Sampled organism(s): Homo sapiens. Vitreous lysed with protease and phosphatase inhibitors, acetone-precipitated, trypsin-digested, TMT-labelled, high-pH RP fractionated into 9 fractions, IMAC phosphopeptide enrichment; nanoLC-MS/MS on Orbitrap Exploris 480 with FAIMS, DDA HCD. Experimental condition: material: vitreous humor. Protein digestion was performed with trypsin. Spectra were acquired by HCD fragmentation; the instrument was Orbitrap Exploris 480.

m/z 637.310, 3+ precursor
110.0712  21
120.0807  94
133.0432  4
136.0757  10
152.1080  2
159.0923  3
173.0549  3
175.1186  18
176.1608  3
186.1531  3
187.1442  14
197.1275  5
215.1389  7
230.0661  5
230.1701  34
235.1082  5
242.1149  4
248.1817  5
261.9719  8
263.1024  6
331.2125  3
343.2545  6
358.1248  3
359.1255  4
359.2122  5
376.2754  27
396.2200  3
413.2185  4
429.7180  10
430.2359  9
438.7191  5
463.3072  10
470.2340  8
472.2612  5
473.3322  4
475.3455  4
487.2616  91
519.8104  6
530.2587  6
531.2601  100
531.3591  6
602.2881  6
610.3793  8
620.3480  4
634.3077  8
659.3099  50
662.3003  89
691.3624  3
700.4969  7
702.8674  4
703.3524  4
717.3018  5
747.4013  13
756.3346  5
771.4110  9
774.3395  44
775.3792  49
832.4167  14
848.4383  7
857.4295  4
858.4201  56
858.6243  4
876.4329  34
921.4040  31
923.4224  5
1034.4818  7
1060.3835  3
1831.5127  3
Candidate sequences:
#1 [TMT6plex]-EGDMLTLFDGDGPSAR (almost certain, 99%)
Modifications: a TMT 6/10/11-plex tag on the N-terminus; Chemical formula: C78[13C]4H129N20[15N]O29S; Share of listed intensity explained: 75%; From protein: Seizure 6-like protein 2 (SEZ6L2, Q6UXD5); Residues: 576-591; Order not fixed by the main ion series: G2-D3, P13-A15
What each peak is: 175.1186 (y1), 430.2359 (y4), 487.2616 (y5), 602.2881 (y6), 659.3099 (y7), 774.3395 (y8), 921.4040 (y9), 1034.4818 (y10), 359.2122 (b1), 531.2601 (b3), 662.3003 (b4), 775.3792 (b5), 876.4329 (b6), 470.2340 (y5-NH3), 858.4201 (b6-H2O), 634.3077 (a4), 848.4383 (a6), 173.0549 (internal GD), 187.1442 (internal LT-CO), 197.1275 (internal LT-H2O), 215.1389 (internal LT), 235.1082 (internal FD-CO), 242.1149 (internal GPS), 263.1024 (internal FD), 120.0807 (F immonium), 230.1701 (cleaved tag)